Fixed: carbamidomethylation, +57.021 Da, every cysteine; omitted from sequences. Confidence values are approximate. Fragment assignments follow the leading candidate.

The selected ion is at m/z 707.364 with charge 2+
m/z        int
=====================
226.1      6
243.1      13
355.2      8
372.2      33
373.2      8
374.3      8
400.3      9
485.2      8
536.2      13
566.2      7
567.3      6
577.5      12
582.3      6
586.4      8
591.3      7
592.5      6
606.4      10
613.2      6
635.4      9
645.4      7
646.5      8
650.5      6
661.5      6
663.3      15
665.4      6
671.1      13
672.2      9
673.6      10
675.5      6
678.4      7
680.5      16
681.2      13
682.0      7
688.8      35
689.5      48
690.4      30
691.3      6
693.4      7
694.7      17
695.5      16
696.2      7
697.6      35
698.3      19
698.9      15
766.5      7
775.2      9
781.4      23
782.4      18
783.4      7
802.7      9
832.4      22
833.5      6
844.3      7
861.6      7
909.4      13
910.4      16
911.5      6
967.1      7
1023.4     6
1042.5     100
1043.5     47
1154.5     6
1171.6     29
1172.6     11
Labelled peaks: 226.1 -> b2-NH3; 243.1 -> b2; 355.2 -> b3-NH3; 372.2 -> b3; 373.2 -> b3 M+1; 577.5 -> y11-H2O^2; 582.3 -> b5; 586.4 -> y11^2; 650.5 -> y12^2; 832.4 -> y8; 833.5 -> y8 M+1; 1042.5 -> y10; 1043.5 -> y10 M+1; 1171.6 -> y11; 1172.6 -> y11 M+1
Putative peptide: NQEPIGSELDAIK [0.99]
Formula: C60H100N16O23; Intensity explained: 35%; Backbone bonds with an ion: 4 of 12; Residues the ladder does not order: P4-I5, G6-K13

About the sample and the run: The sample was taken from Magallana gigas. Sample details: material: gill mitochondria; extract: phosphoprotein-enriched mitochondrial proteins. Digestion enzyme: trypsin. Fragment tolerance: 0.5 m/z.